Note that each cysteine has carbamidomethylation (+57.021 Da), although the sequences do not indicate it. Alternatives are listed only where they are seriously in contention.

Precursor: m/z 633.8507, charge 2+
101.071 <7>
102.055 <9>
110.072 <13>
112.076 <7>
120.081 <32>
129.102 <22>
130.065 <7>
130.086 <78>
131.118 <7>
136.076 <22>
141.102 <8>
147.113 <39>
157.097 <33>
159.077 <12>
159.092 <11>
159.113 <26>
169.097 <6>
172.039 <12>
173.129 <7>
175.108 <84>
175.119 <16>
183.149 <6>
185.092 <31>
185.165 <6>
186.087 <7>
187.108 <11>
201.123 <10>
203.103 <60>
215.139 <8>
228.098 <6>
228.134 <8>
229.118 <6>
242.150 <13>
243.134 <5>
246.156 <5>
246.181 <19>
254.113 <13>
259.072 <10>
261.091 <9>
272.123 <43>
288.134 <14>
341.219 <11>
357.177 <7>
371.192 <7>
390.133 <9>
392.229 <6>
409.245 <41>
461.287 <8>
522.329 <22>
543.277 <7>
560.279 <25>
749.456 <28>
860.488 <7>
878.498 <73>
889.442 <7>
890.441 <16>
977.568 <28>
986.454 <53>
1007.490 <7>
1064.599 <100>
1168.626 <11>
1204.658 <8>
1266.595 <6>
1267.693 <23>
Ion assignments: 147.11: y1 +K | 246.18: y2 +V | 409.25: y3 +Y | 522.33: y4 +L | 749.46: y6 +NL | 878.50: y7 +E | 977.57: y8 +V | 1064.60: y9 +S | 203.10: b2 +TT | 129.10: y1-H2O | 130.09: y1-NH3 | 860.49: y7-H2O | 185.09: b2-H2O | 272.12: b3-H2O | 371.19: b4-H2O | 175.11: a2 | 159.11: internal SV-CO | 169.10: internal SV-H2O | 187.11: internal SV | 201.12: internal VE-CO | 228.13: internal NL | 229.12: internal VE | 341.22: internal NLL | 357.18: internal ENL | 102.06: immonium E | 136.08: immonium Y
Top hit: TTSVENLLYVK [confident]
Modified residues: none
Calculated monoisotopic mass: 1265.6867 Da
Precursor mass error: +0.1 ppm
Cleavages seen: 8 of 10
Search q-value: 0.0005
Protein: Protein XAP5 CIRCADIAN TIMEKEEPER (LOC104247420, A0A1U7YSC9)
Observed mass: 1265.687 Da
Stretches of unproven order: N6-L7

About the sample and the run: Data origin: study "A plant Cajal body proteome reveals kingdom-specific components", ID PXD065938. organism=Nicotiana benthamiana. The sample: material: leaf; extract: streptavidin-enriched biotinylated proteins; treatment: biotin labelling; method: Q Exactive HF, top7; pooled peak list. Digestion enzyme: trypsin. These are deconvoluted peaks, so an ion of higher charge, the precursor included, can appear at its 1+ m/z.